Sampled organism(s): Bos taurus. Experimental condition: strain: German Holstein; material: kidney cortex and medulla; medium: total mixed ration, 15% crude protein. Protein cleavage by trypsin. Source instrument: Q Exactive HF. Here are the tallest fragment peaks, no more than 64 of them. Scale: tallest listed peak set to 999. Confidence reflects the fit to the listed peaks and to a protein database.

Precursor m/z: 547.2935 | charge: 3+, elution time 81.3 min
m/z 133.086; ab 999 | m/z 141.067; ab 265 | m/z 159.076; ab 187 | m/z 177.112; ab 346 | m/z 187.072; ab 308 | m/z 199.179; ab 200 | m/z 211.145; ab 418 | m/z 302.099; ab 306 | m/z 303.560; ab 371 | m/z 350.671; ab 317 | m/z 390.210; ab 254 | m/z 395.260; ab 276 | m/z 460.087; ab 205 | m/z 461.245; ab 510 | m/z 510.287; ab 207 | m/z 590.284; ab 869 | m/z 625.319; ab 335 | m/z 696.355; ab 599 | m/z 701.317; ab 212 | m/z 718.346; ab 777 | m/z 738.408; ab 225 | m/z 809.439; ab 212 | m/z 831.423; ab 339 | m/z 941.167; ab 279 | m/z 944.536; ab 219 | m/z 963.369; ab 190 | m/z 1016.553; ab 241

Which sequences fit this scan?
ADDPLLALLQEAQRS
Confidence: high

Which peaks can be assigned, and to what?
159.08: a2; 187.07: b2; 211.15: internal PL; 302.10: b3; 350.67: y6-H2O^2; 390.21: y3; 461.25: y4; 590.28: y5; 625.32: b6; 696.36: b7; 701.32: y6-NH3; 718.35: y6; 809.44: b8; 831.42: y7

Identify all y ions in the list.
y3, y4, y5, y6 and y7.